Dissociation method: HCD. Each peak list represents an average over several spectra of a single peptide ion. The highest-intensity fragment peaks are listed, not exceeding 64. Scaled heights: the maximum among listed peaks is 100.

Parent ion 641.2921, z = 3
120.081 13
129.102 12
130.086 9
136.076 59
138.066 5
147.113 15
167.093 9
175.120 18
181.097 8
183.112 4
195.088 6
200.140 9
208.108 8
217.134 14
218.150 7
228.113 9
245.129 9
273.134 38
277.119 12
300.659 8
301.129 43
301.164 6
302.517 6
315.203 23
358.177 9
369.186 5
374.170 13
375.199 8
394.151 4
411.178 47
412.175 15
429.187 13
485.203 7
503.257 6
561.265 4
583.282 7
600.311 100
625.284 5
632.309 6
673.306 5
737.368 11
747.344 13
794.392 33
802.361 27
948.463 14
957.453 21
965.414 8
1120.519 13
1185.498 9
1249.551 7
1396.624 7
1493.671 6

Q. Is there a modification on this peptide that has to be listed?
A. Modifications to report: none.

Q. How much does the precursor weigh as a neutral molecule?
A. Result 1920.854 Da; calc: (m/z − 1.00728) × 3.

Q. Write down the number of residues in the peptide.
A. Residue count: 15.

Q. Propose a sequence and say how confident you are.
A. HYQPFEYYGHPQAER (0.99)

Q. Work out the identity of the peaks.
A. y5 600.311 | imm(Y) 136.076 | b3-H2O 411.178 | b2 301.129 | a2 273.134 | y7 794.392 | b6 802.361 | y8 957.453 | y1 175.120 | b3-H2O isotope 412.175 | internal-PF-CO 217.134 | internal-PFE 374.170 | imm(F) 120.081 | y9 1120.519 | y12 2+ 747.344 | b3 429.187 | internal-FE 277.119 | y6 737.368 | y3-NH3 358.177 | internal-PF 245.129 | b9 1185.498 | internal-GH-CO 167.093 | y3 375.199 | y5 2+ 300.659 | b7 965.414 | y10 1249.551 | y5-NH3 583.282 | y11 1396.624 | y12 1493.671 | y5 2+ isotope 301.164 | internal-GH 195.088 | y4 503.257 | y10 2+ 625.284 | b5 673.306 | y6 2+ 369.186

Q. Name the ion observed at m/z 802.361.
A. m/z 802.361 = b6; the first 6 residues (HYQPFE), charge 1+.

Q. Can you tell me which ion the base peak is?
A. m/z: 600.311 | Ion: y5 | Description: the last 5 residues (PQAER), charge 1+

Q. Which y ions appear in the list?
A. y1, y3, y4, y5, y6, y7, y8, y9, y10, y11 and y12.

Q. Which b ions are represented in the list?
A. b2, b3, b5, b6, b7 and b9.